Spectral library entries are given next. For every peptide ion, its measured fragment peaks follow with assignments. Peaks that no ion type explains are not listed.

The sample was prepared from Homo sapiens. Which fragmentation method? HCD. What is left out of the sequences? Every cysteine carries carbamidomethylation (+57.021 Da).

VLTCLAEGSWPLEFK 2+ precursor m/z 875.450
120.081, 10 "F immonium"
129.102, 11 "y1-H2O+"
133.043, 11 "C(cam) immonium"
147.113, 12 "y1+"
159.092, 35 "W immonium"
185.165, 42 "a2+"
211.144, 11 "internal PL"
213.159, 45 "b2+"
246.127, 16 "internal CL-CO"
262.085, 34 "internal TC"
274.122, 13 "internal CL"
294.181, 33 "y2+"
296.196, 7 "b3-H2O+"
314.206, 13 "b3+"
340.187, 21 "internal PLE"
345.159, 10 "internal CLA"
357.157, 9 "internal LTC-H2O"
375.169, 27 "internal LTC"
405.213, 11 "y3-H2O+"
423.222, 12 "y3+"
487.255, 9 "internal PLEF"
633.360, 100 "y5+"
819.439, 15 "y6+"
906.475, 10 "y7+"
963.492, 45 "y8+"
1074.519, 8 "y9-H2O+"
1092.535, 31 "y9+"
1163.572, 51 "y10+"
1276.657, 22 "y11+"
1436.689, 11 "y12+"
1537.732, 10 "y13+"
Probability correct: 99%

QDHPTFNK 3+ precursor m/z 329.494
110.072, 97 "H immonium"
120.081, 96 "F immonium"
129.102, 100 "y1-H2O+"
130.086, 35 "y1-NH3+"
147.113, 36 "y1+"
171.113, 24 "internal PT-CO"
181.097, 11 "internal PT-H2O"
199.108, 11 "internal PT"
216.098, 80 "a2+"
225.098, 12 "internal DH-CO"
244.129, 19 "y2-NH3+"
253.093, 29 "internal DH"
261.156, 42 "y2+"
303.666, 18 "y5++"
363.141, 15 "b3-H2O+"
364.125, 69 "b3-NH3+"
408.224, 26 "y3+"
509.272, 20 "y4+"
562.226, 21 "b5-NH3+"
606.325, 28 "y5+"
Probability correct: 99%

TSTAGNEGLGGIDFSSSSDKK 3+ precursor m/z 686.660
120.081, 20 "F immonium"
129.103, 10 "y1-H2O+"
161.092, 46 "a2+"
171.077, 15 "b2-H2O+"
189.087, 20 "b2+"
244.091, 8 "internal NE"
272.124, 45 "b3-H2O+"
275.209, 19 "y2+"
343.161, 16 "b4-H2O+"
614.297, 38 "y12++"
651.330, 20 "y6+"
699.350, 48 "y14++"
738.363, 59 "y7+"
820.890, 40 "y16++"
849.405, 56 "y17++"
849.902, 80 "y17++ 13C"
884.925, 55 "y18++"
885.425, 100 "y8+"
935.447, 23 "y19++"
935.943, 41 "y19++ 13C"
1000.459, 75 "y9+"
1227.584, 80 "y12+"
1397.683, 20 "y14+"
Probability correct: 99%

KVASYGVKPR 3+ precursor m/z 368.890
131.082, 5 "internal AS-CO"
136.076, 73 "Y immonium"
143.118, 49 "internal VA-CO"
158.093, 9 "y1-NH3+"
159.077, 11 "internal AS"
171.113, 36 "internal VA"
175.119, 55 "y1+"
211.144, 8 "b2-NH3+"
223.108, 48 "internal SY-CO"
240.135, 5 "internal VAS-H2O"
251.102, 9 "internal SY"
255.146, 11 "y2-NH3+"
258.145, 15 "internal VAS"
272.172, 100 "y2+"
308.125, 9 "internal SYG"
400.267, 58 "y3+"
499.335, 23 "y4+"
556.357, 92 "y5+"
719.422, 28 "y6+"
806.452, 35 "y7+"
877.493, 10 "y8+"
Probability correct: 99%